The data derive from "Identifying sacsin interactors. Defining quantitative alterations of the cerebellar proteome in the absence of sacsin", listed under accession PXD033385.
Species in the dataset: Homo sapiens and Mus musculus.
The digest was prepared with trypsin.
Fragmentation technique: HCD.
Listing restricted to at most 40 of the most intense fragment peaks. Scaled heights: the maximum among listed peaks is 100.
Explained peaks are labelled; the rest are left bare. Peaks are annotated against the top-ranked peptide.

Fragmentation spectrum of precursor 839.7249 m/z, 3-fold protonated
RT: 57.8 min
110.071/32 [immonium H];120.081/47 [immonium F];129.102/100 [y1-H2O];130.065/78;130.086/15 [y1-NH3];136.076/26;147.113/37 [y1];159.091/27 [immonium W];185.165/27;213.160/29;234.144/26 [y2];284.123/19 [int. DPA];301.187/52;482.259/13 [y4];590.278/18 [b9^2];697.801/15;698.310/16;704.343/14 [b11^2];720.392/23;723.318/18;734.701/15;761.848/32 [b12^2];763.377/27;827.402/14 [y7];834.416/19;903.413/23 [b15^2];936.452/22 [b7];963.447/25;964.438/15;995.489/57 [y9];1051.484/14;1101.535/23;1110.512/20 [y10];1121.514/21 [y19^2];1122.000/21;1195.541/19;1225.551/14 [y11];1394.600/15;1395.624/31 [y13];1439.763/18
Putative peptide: KFWAHEHWGLDDPADVMTFSK
Match confidence: secure, 99%
Mods: none | Elemental formula: C117H161N29O32S | Calculated monoisotopic mass: 2516.1583 Da | Precursor mass error: -2.2 ppm | Share of listed intensity explained: 54% | Backbone bonds with an ion: 12 of 20 | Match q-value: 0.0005 | Neutral mass: 2516.153 Da